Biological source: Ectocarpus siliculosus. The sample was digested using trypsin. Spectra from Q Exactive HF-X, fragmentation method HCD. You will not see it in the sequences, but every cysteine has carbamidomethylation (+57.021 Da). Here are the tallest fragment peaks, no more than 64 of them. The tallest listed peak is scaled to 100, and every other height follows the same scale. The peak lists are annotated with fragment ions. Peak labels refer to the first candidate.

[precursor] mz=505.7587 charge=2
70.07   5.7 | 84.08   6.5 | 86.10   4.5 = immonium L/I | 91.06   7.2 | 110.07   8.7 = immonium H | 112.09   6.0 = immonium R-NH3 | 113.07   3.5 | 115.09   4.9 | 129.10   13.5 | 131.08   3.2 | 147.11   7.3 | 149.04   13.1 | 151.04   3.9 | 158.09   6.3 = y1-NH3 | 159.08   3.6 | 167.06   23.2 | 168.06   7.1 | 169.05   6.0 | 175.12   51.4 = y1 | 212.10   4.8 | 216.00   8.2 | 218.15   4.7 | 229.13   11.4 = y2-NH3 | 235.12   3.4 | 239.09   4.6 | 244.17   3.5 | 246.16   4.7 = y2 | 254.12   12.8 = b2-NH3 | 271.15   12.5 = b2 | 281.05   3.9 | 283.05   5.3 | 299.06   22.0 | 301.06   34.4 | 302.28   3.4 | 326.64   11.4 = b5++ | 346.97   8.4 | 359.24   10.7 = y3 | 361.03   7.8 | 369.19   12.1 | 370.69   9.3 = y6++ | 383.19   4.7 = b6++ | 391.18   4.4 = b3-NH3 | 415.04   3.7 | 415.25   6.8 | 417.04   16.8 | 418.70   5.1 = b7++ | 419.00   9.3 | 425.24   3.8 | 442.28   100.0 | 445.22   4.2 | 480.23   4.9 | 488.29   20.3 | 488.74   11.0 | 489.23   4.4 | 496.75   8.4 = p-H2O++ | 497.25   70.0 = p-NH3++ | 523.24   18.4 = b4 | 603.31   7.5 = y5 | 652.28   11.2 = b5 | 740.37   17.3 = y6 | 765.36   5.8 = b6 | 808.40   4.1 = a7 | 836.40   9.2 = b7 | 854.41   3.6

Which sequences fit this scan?
NRHDEIAR
Confidence in the match: 0.99

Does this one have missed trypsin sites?
The chain stayed uncut after R2, which makes 1.

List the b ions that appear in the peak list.
b2, b4, b5, b6 and b7.